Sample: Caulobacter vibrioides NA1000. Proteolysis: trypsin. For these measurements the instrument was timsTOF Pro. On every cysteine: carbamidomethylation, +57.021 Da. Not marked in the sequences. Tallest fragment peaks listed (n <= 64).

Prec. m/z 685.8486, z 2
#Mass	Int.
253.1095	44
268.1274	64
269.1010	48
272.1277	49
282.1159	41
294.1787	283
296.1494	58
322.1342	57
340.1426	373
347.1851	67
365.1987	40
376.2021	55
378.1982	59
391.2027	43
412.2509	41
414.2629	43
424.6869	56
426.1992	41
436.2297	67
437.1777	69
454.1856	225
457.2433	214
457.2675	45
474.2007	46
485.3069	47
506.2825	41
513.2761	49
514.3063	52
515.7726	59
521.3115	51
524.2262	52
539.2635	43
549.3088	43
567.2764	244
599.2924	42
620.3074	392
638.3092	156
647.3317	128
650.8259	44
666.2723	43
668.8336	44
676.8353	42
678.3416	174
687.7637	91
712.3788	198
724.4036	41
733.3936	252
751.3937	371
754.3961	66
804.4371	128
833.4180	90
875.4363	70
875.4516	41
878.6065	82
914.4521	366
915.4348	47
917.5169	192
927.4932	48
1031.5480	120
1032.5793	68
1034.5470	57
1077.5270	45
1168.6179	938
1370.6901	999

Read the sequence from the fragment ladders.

The uncharged mass of the precursor at m/z 685.8486 (2+) is 1369.683 Da.

y series (read from the C-terminus; start 19.018, water plus a proton):
y2 294.1787: +275.1609 = a gap that fits F + K (order open)
y3 457.2433: +163.0646 = Y
y4 620.3074: +163.0641 = Y
y5 733.3936: +113.0862 = L/I
y6 804.4371: +71.0435 = A
y7 917.5169: +113.0798 = L/I
y8 1031.5480: +114.0311 = N
y9 1168.6179: +137.0699 = H
Last y ion to whole peptide (MH+): 202.07 = a gap that fits A + M, or D + S (order open)

Stepping through the b ions from the N-terminus, beginning from a proton (1.007):
b? 340.1426: +339.1353 = residues left unassigned
b? 454.1856: +114.0430 = N
b? 567.2764: +113.0908 = L/I
b? 638.3092: +71.0328 = A
b? 751.3937: +113.0845 = L/I
b? 914.4521: +163.0584 = Y
b? 1077.5270: +163.0749 = Y
Last b ion to MH+ minus water: 275.15 = a gap that fits F + K (order open)

These steps get as far as <gap 202.07>HNLALYY<gap 275.1609>, leaving the gaps open. L is written for L/I.

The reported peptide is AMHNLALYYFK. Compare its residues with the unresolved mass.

The gap of 202.07 is AM, calculated 202.078.
The gap of 275.1609 is FK, calculated 275.163.
Whole peptide: calculated 1369.685 Da, measured 1369.683.

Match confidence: 0.99
Fragment ions: 294.1787 [y2], 322.1342 [b3-18], 340.1426 [b3], 376.2021 [b7^2], 436.2297 [HNLA internal], 454.1856 [b4], 457.2433 [y3], 474.2007 [YYF internal], 539.2635 [b9^2], 567.2764 [b5], 620.3074 [y4], 638.3092 [b6], 676.8353 [parent-18^2], 733.3936 [y5], 751.3937 [b7], 804.4371 [y6], 914.4521 [b8], 917.5169 [y7], 1031.5480 [y8], 1077.5270 [b9], 1168.6179 [y9], 1370.6901 [parent]